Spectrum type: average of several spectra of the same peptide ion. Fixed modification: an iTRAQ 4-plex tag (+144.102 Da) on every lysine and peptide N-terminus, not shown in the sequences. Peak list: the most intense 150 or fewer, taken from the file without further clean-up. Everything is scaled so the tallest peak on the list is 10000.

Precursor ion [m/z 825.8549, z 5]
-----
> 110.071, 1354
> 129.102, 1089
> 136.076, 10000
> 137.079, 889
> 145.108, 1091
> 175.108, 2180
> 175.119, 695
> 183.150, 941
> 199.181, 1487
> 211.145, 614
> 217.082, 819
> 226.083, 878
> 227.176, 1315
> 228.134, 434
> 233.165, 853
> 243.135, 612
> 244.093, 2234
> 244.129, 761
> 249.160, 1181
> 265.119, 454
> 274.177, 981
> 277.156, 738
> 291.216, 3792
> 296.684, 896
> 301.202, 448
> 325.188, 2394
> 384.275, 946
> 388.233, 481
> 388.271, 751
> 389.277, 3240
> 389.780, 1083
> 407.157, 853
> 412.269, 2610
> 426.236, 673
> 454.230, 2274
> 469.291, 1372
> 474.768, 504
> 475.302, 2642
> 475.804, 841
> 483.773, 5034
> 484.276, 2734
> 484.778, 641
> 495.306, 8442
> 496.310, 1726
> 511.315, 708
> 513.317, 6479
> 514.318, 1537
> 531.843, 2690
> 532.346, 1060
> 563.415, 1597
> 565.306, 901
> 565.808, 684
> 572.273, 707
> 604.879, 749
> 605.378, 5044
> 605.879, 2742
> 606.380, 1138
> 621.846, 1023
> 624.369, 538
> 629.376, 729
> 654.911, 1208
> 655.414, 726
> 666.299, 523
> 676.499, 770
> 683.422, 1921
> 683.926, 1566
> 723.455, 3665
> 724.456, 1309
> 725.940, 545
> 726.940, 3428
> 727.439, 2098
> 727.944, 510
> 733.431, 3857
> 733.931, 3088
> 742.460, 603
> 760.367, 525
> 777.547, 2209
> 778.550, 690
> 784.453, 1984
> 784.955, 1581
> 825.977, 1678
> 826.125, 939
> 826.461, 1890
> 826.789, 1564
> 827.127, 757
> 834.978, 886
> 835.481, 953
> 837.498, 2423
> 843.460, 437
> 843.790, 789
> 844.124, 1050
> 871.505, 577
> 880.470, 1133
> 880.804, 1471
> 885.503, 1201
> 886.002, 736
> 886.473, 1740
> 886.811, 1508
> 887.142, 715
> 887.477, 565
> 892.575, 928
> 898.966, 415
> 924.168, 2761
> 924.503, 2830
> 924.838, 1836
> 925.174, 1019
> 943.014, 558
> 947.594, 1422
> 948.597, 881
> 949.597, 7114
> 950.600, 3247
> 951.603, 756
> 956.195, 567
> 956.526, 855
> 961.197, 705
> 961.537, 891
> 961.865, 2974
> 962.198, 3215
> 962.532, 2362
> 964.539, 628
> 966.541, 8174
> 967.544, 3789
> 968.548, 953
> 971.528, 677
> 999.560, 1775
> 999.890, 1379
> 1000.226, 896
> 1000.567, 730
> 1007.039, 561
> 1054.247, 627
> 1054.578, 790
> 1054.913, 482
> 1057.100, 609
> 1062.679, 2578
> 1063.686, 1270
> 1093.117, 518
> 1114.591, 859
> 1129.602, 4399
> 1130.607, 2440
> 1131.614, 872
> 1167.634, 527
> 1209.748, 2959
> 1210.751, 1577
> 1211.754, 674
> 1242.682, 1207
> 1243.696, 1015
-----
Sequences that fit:
* GPLTPLNEYILIQKDEAGDTTDSGVFIGDTLKK: 99%
PTMs: only the fixed ones; Elemental formula: C174[13C]12H302N42[15N]4O58; Intensity explained: 77%; Residues whose order the peaks leave open: G1-L3, P5-L6, K14-E16
Marked peaks: 136.08 [Imm-Y] | 137.08 [Imm-Y iso1] | 145.11 [intact tag] | 183.15 [PL-CO internal] | 199.18 [IL-CO internal] | 211.15 [PL internal] | 217.08 [DT internal] | 226.08 [NE-H2O internal] | 227.18 [IL internal] | 228.13 [LN internal] | 244.09 [NE internal] | 244.13 [SGV internal] | 249.16 [YI-CO internal] | 277.16 [YI internal] | 291.22 [y1] | 325.19 [PLN internal] | 384.28 [a3] | 388.23 [KD internal] | 389.28 [y4++] | 389.78 [y4++ iso1] | 407.16 [NEY internal] | 412.27 [b3] | 426.24 [TPLN internal] | 454.23 [PLNE internal] | 475.30 [y6++] | 475.80 [y6++ iso1] | 495.31 [b4-H2O] | 496.31 [b4-H2O iso1] | 513.32 [b4] | 514.32 [b4 iso1] | 531.84 [y7++] | 532.35 [y7++ iso1] | 563.42 [y2] | 605.38 [y8++] | 605.88 [y8++ iso1] | 606.38 [y8++ iso2] | 629.38 [IQKD internal] | 654.91 [y9++] | 655.41 [y9++ iso1] | 676.50 [y3] | 683.42 [y10++] | 683.93 [y10++ iso1] | 723.46 [b6] | 724.46 [b6 iso1] | 726.94 [y11++] | 727.44 [y11++ iso1] | 727.94 [y11++ iso2] | 777.55 [y4] | 778.55 [y4 iso1] | 784.45 [y12++] | 784.96 [y12++ iso1] | 834.98 [y13++] | 835.48 [y13++ iso1] | 837.50 [b7] | 843.79 [y20+++] | 844.12 [y20+++ iso1] | 885.50 [y14++] | 886.00 [y14++ iso1] | 886.47 [y21+++] | 886.81 [y21+++ iso1] | 887.14 [y21+++ iso2] | 887.48 [y21+++ iso3] | 892.58 [y5] | 924.17 [y22+++] | 924.50 [y22+++ iso1] | 924.84 [y22+++ iso2] | 925.17 [y22+++ iso3] | 943.01 [y15++] | 949.60 [y6] | 950.60 [y6 iso1] | 951.60 [y6 iso2] | 961.87 [y23+++] | 962.20 [y23+++ iso1] | 962.53 [y23+++ iso2] | 966.54 [b8] | 967.54 [b8 iso1] | 968.55 [b8 iso2] | 971.53 [y16++] | 999.56 [y24+++] | 999.89 [y24+++ iso1] | 1000.23 [y24+++ iso2] | 1000.57 [y24+++ iso3] | 1007.04 [y17++] | 1057.10 [b16++] | 1062.68 [y7] | 1063.69 [y7 iso1] | 1129.60 [b9] | 1130.61 [b9 iso1] | 1131.61 [b9 iso2] | 1209.75 [y8] | 1210.75 [y8 iso1] | 1211.75 [y8 iso2] | 1242.68 [b10] | 1243.70 [b10 iso1]

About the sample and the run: Taxon: Plasmodium falciparum. Acquired with HCD fragmentation.